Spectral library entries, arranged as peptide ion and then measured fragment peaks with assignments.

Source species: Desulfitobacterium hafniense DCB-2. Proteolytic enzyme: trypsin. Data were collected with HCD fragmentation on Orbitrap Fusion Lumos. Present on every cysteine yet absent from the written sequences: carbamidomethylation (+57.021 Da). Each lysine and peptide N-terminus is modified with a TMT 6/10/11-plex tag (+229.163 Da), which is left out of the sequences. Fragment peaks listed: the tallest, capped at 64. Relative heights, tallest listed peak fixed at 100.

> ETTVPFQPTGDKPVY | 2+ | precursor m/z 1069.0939
- 1478.802(14)
- 1477.800(7) = y11
- 1403.719(3)
- 1269.733(4)
- 1217.654(4) = y9-NH3+i
- 1216.660(3) = y9-NH3
- 1106.621(26) = y8+i
- 1105.618(24) = y8
- 1101.605(15)
- 1100.603(12)
- 1073.610(5)
- 1072.608(5)
- 1032.563(8) = b7
- 1008.567(3) = y7
- 1004.563(4) = a7
- 924.542(4)
- 921.531(3)
- 907.517(7) = y6
- 904.506(6) = b6
- 897.551(4)
- 896.547(3)
- 877.513(3) = a6+i
- 876.510(3) = a6
- 757.434(3) = b5
- 743.342(4)
- 735.466(40) = y4
- 728.420(16) = internal-PTGDK
- 700.425(6)
- 660.382(54) = b4
- 642.371(17) = b4-H2O
- 632.387(30) = a4
- 616.355(9)
- 614.376(5)
- 588.360(6)
- 561.313(95) = b3
- 554.391(6) = internal-KPV
- 543.302(24) = b3-H2O
- 533.318(24) = a3
- 517.286(28)
- 499.277(4)
- 489.291(5)
- 473.260(3)
- 460.264(35) = b2
- 455.322(5) = internal-KP
- 442.253(3) = b2-H2O
- 432.269(8) = a2
- 416.238(4)
- 373.190(15) = internal-PFQ
- 371.159(5) = internal-PTGD
- 359.216(31) = b1
- 331.220(16) = a1
- 330.273(5)
- 313.246(6)
- 262.157(3)
- 245.130(11) = internal-PF
- 230.172(100) = cleaved tag
- 217.135(9) = internal-PF-CO
- 197.130(6) = internal-VP
- 188.161(5)
- 186.154(4)
- 178.253(5)
- 176.161(3)
- 173.151(3)
- 169.135(7) = internal-VP-CO
ID confidence: 98%

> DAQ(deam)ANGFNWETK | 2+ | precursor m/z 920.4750
- 1684.822(7)
- 1682.812(8)
- 1681.814(5)
- 1667.800(5)
- 1665.788(4)
- 1495.746(5) = y11
- 1363.621(12) = b10
- 1346.595(5) = b10-NH3
- 1295.666(11) = y9
- 1234.576(10) = b9
- 1224.629(11) = y8
- 1217.549(5) = b9-NH3
- 1206.584(12) = a9
- 1190.576(5)
- 1189.556(5)
- 1110.585(18) = y7
- 1053.564(9) = y6
- 1048.497(54) = b8
- 1031.471(8) = b8-NH3
- 1030.486(5) = b8-H2O
- 1020.502(9) = a8
- 1003.476(8)
- 951.480(4)
- 934.453(31) = b7
- 917.430(4) = b7-NH3
- 911.962(7) = prec-NH3(2+)
- 911.468(4) = prec-H2O(2+)
- 906.500(13) = y5
- 906.455(18) = a7
- 889.472(4) = y5-NH3
- 792.451(28) = y4
- 787.384(43) = b6
- 759.389(4) = a6
- 730.362(40) = b5
- 702.367(13) = a5
- 685.341(4)
- 633.346(6)
- 616.319(35) = b4
- 606.371(30) = y3
- 588.360(8) = y3-H2O
- 588.324(12) = a4
- 545.281(83) = b3
- 517.286(34) = a3
- 477.327(55) = y2
- 416.237(35) = b2
- 388.242(27) = a2
- 376.279(39) = y1
- 345.200(70) = b1
- 319.142(5) = internal-NGF
- 301.132(5) = internal-NW
- 273.214(19)
- 273.136(4) = internal-NW-CO
- 248.182(5)
- 247.198(5)
- 230.179(4)
- 230.172(100) = cleaved tag
- 188.161(11)
- 186.154(8)
- 178.254(7)
- 176.161(5)
- 175.157(4)
- 173.151(8)
- 159.093(12) = imm W
- 120.082(6) = imm F
ID confidence: 99%

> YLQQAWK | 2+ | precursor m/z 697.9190
- 1240.709(20)
- 1239.711(18)
- 1237.701(28)
- 1236.704(18)
- 1222.683(3)
- 1219.675(4)
- 1165.665(9)
- 1148.637(2)
- 1037.570(3)
- 1019.558(7) = b6
- 1002.600(18) = y6
- 991.563(6) = a6
- 985.576(1) = y6-NH3
- 889.515(14) = y5
- 872.490(7) = y5-NH3
- 871.504(3)
- 833.478(27) = b5
- 816.451(2) = b5-NH3
- 805.482(6) = a5
- 762.440(35) = b4
- 761.456(17) = y4
- 753.378(2)
- 744.429(7) = b4-H2O
- 743.445(3) = y4-H2O
- 734.445(12) = a4
- 722.379(1)
- 689.404(6) = prec-NH3(2+)
- 651.407(10)
- 634.381(33) = b3
- 633.397(26) = y3
- 606.386(9) = a3
- 585.360(2)
- 573.287(2)
- 562.359(32) = y2
- 528.338(1)
- 523.348(4)
- 506.321(31) = b2
- 496.284(2)
- 478.326(10) = a2
- 408.239(1)
- 404.232(2)
- 393.236(55) = b1
- 392.253(2)
- 376.278(33) = y1
- 370.211(3) = internal-LQQ
- 365.241(28) = a1
- 328.164(2) = internal-QQA
- 311.137(2)
- 267.118(2)
- 257.126(3) = internal-QQ
- 242.151(4) = internal-LQ
- 240.099(3)
- 239.116(2)
- 230.172(100) = cleaved tag
- 229.168(2)
- 200.104(1) = internal-QA
- 188.161(8)
- 186.154(6)
- 178.255(3)
- 176.161(4)
- 175.157(2)
- 173.151(5)
- 159.093(4) = imm W
- 136.077(3) = imm Y
ID confidence: 99%

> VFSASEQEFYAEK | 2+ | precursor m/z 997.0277
- 1837.930(2)
- 1835.922(2)
- 1834.924(2)
- 1664.815(4) = y12
- 1617.779(2) = b12
- 1517.745(4) = y11
- 1488.733(3) = b11
- 1430.712(3) = y10
- 1417.696(6) = b10
- 1389.701(3) = a10
- 1359.675(5) = y9
- 1272.641(3) = y8
- 1254.632(15) = b9
- 1226.636(6) = a9
- 1143.599(6) = y7
- 1126.573(3) = y7-NH3
- 1107.562(28) = b8
- 1089.552(2) = b8-H2O
- 1079.567(7) = a8
- 1015.539(8) = y6
- 978.518(20) = b7
- 950.523(5) = a7
- 886.495(15) = y5
- 867.485(6)
- 850.458(19) = b6
- 832.448(4) = b6-H2O
- 822.463(7) = a6
- 779.328(2)
- 739.426(18) = y4
- 721.415(16) = b5
- 703.404(3) = b5-H2O
- 693.420(4) = a5
- 634.382(17) = b4
- 616.371(3) = b4-H2O
- 606.387(7) = a4
- 576.361(22) = y3
- 563.345(25) = b3
- 545.334(4) = b3-H2O
- 535.349(7) = a3
- 505.323(17) = y2
- 487.312(2) = y2-H2O
- 476.312(24) = b2
- 474.188(2) = internal-SEQE
- 448.316(6) = a2
- 405.181(2) = internal-QEF
- 376.279(27) = y1
- 369.144(2)
- 345.144(3) = internal-SEQ
- 329.242(38) = b1
- 328.258(2)
- 301.246(32) = a1
- 288.137(2)
- 258.111(5) = internal-EQ
- 240.100(3) = internal-EQ-H2O
- 235.110(2) = internal-FS
- 230.172(100) = cleaved tag
- 229.169(3)
- 217.084(2) = internal-SE
- 188.161(6)
- 186.154(5)
- 176.161(4)
- 173.151(4)
- 136.077(3) = imm Y
- 120.082(4) = imm F
ID confidence: 99%

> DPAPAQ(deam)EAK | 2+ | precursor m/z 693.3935
- 1230.659(18)
- 1228.649(15)
- 1227.651(15)
- 1213.639(3)
- 1210.630(2)
- 1156.612(7)
- 1041.585(77) = y8
- 1040.593(2)
- 1028.519(3)
- 1023.573(4) = y8-H2O
- 1010.506(5) = b8
- 982.511(2) = a8
- 944.532(11) = y7
- 939.469(11) = b7
- 911.472(4) = a7
- 886.468(6)
- 884.458(7)
- 883.458(5)
- 873.494(74) = y6
- 872.505(2)
- 855.483(3) = y6-H2O
- 812.420(3)
- 810.425(9) = b6
- 782.429(3) = a6
- 776.441(12) = y5
- 718.376(5)
- 715.367(4)
- 705.403(15) = y4
- 687.393(3) = y4-H2O
- 684.387(4) = prec-H2O(2+)
- 681.382(6) = b5
- 666.313(2)
- 653.386(4) = a5
- 644.330(2)
- 610.344(2) = b4
- 595.276(2) = internal-PAPAQ(deam)E
- 576.360(20) = y3
- 558.349(3) = y3-H2O
- 513.291(31) = b3
- 498.223(4) = internal-PAQ(deam)EA
- 485.296(25) = a3
- 466.233(2) = internal-PAPAQ(deam)
- 447.316(28) = y2
- 442.253(17) = b2
- 437.251(8) = y6(2+)
- 427.185(7) = internal-PAQ(deam)E
- 399.190(2)
- 398.263(2)
- 376.279(20) = y1
- 345.200(100) = b1
- 330.132(2) = internal-AQ(deam)E
- 298.142(9) = internal-PAQ(deam)
- 273.214(28)
- 248.182(3)
- 247.198(2)
- 230.172(55) = cleaved tag
- 188.161(5)
- 186.154(5)
- 178.251(5)
- 176.161(5)
- 175.157(2)
- 173.151(6)
- 169.098(11) = internal-PA
- 141.103(8) = internal-PA-CO
ID confidence: 99%

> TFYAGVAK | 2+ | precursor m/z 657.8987
- 1265.722(3)
- 1194.646(8)
- 1166.651(4)
- 1160.670(13)
- 1159.672(12)
- 1157.659(13)
- 1156.663(12)
- 1085.628(7)
- 1077.627(5)
- 984.579(7) = y7
- 939.518(8) = b7
- 935.530(7)
- 868.482(13) = b6
- 840.487(10) = a6
- 837.507(8) = y6
- 769.412(25) = b5
- 724.401(3)
- 712.390(12) = b4
- 684.395(4) = a4
- 675.874(52)
- 675.372(10)
- 674.444(16) = y5
- 666.868(4)
- 647.363(16)
- 641.353(20) = b3
- 633.365(16)
- 619.390(3)
- 613.358(11) = a3
- 603.406(22) = y4
- 597.828(40)
- 597.327(6)
- 588.822(5)
- 583.831(25)
- 562.310(17)
- 553.305(6)
- 548.313(8)
- 546.385(7) = y3
- 480.317(3)
- 478.289(25) = b2
- 468.269(9)
- 450.294(13) = a2
- 447.316(23) = y2
- 376.278(31) = y1
- 343.257(8)
- 331.220(31) = b1
- 315.261(8)
- 313.209(4)
- 311.141(5)
- 303.225(19) = a1
- 287.193(11)
- 283.146(4)
- 245.097(4)
- 238.120(5)
- 230.171(100) = cleaved tag
- 188.161(10)
- 186.154(8)
- 181.098(3)
- 178.257(6)
- 178.251(24)
- 176.161(8)
- 173.150(9)
- 136.076(4) = imm Y
- 120.081(4) = imm F
- 110.072(3)
ID confidence: 99%